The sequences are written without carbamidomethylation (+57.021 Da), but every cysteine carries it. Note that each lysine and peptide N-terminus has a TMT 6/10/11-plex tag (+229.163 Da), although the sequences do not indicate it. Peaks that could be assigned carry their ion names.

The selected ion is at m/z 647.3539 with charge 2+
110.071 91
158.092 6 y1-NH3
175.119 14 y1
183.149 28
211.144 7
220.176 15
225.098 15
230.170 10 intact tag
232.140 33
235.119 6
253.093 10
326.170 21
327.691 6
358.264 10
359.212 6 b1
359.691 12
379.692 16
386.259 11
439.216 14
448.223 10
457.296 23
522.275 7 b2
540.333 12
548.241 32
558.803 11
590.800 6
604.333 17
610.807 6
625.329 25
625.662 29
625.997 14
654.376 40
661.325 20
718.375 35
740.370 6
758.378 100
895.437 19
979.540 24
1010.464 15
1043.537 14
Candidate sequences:
1. EYPNVSVTR | 90%
Modified residues: only the fixed ones | Formula: C54[13C]4H93N14[15N]O18 | Monoisotopic mass: 1292.6928 Da | Cleavages seen: 3 of 8 | Source protein: Recombination protein RecR (recR, A0A6P1ZI32) | Taxon: Oceanidesulfovibrio marinus | Measured neutral mass: 1292.693 Da | Stretches of unproven order: P3-T8

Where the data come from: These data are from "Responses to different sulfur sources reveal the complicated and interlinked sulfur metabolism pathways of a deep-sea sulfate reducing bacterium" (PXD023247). Sample from Oceanidesulfovibrio marinus. Conditions of this sample: run type: fraction series; strain: CS1; material: cells. Proteins were proteolysed with trypsin. Measured on Q Exactive Plus (HCD).